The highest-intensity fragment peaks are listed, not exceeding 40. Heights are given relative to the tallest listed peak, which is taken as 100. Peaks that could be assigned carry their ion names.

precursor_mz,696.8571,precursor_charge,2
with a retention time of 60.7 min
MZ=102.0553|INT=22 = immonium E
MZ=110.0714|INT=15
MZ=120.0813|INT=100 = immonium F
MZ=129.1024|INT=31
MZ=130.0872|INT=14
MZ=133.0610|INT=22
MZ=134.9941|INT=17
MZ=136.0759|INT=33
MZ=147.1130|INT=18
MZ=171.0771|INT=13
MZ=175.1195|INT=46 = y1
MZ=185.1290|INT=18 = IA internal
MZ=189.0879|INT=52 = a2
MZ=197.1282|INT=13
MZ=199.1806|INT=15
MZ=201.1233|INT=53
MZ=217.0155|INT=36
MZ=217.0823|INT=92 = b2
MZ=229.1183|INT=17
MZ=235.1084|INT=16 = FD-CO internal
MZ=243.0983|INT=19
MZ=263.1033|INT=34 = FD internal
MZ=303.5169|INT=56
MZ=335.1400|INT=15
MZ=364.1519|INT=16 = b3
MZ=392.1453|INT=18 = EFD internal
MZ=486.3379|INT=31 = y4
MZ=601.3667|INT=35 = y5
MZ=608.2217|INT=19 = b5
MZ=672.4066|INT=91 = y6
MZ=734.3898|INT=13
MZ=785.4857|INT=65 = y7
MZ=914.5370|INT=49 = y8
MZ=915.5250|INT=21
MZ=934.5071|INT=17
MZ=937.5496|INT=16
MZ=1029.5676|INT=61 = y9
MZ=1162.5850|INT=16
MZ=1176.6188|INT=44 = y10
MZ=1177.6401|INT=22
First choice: SEFDEIADVLVR
Estimated probability: 0.99
Chemical formula: C61H97N15O22 | Error: +4.6 ppm | Cleavages seen: 8 of 11 | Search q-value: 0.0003 | Precursor neutral mass: 1391.700 Da | Order taken from the database: S1-E2, V9-V11

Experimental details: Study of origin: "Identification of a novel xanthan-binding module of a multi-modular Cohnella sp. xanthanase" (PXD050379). The material is from Cohnella sp. The sample: strain: 56 VKM B-36720; genome: JAZDQE000000000; material: culture supernatant (secretome); extract: in-gel tryptic digest. Enzymatic digestion was performed using trypsin. Precursors were fragmented using HCD; instrument: Q Exactive HF.